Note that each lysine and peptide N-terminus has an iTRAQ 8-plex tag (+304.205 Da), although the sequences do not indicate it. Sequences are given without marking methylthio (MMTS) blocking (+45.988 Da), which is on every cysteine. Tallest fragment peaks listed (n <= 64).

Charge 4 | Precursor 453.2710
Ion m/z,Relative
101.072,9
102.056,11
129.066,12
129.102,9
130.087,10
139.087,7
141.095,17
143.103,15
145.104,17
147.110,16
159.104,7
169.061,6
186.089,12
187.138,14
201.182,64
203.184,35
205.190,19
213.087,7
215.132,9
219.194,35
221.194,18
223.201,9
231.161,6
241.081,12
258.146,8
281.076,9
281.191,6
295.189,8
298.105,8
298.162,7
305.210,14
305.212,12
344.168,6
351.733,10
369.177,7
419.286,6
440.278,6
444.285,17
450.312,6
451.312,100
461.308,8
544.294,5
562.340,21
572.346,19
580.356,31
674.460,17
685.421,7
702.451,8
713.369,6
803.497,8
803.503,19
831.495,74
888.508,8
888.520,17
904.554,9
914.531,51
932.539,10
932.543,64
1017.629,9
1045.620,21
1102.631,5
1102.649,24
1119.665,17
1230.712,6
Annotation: 451.312 -> y1 | 580.356 -> y2 | 461.308 -> b1 | 231.161 -> b1 2+ | 295.189 -> b2 2+ | 702.451 -> b3 | 351.733 -> b3 2+ | 831.495 -> b4 | 932.543 -> b5 | 1045.620 -> b6 | 1102.649 -> b7 | 1230.712 -> b8 | 562.340 -> y2-H2O | 572.346 -> b2-NH3 | 685.421 -> b3-NH3 | 914.531 -> b5-H2O | 674.460 -> a3 | 803.503 -> a4 | 904.554 -> a5 | 1017.629 -> a6 | 101.072 -> imm Q | 102.056 -> imm E | 305.212 -> intact tag
Top candidate: RQLETLGQEK, high, 99%
Modified residues: only the fixed ones
Molecular formula: C64[13C]14H136N22[15N]2O24
Monoisotopic mass: 1809.0570 Da
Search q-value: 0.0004
Protein: Keratin, type II cytoskeletal 8 (KRT8, P05787)
Organism: Homo sapiens
Measured neutral mass: 1809.055 Da
Order not shown by the fragments: none

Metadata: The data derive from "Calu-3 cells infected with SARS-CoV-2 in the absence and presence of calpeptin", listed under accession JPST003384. Species of origin: Homo sapiens. Conditions of this sample: strain: Calu-3; material: cells. Proteolytic enzyme: trypsin. The peptides were measured on TripleTOF 5600.